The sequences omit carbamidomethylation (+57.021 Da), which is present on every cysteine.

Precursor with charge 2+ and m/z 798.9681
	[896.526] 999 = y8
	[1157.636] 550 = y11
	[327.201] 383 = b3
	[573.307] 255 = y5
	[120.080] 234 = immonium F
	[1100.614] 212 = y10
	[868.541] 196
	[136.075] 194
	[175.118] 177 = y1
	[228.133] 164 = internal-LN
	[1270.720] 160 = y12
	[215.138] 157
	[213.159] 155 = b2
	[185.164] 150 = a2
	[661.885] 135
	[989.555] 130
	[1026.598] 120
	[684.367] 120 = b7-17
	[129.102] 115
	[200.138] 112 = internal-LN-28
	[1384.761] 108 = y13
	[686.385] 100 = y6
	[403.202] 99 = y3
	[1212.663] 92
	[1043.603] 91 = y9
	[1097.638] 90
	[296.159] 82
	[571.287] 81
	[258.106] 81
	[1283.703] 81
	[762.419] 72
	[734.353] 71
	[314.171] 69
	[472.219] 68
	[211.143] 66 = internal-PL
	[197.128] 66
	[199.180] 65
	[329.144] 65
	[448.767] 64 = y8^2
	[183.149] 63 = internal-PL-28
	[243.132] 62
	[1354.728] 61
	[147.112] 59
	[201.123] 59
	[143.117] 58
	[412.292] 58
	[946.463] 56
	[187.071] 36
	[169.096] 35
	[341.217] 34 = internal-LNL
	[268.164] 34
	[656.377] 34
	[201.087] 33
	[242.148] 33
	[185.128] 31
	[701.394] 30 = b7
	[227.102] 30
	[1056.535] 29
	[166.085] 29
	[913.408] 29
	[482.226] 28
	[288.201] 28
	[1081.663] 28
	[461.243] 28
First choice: VLNLGGFPLIGINNR
ID confidence: 90%
Theoretical neutral mass: 1595.9148 Da
Intensity explained: 60%
Cleavages seen: 10 of 14
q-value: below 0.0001
Stretches of unproven order: V1-L2, P8-L9, G11-I12

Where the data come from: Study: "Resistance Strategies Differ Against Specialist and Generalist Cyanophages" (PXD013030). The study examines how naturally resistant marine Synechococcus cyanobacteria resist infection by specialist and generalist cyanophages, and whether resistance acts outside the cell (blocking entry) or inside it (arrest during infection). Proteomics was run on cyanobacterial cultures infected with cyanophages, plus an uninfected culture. Peptides were produced with trypsin as the protease. Acquisition details: instrument Q Exactive, fragmentation HCD.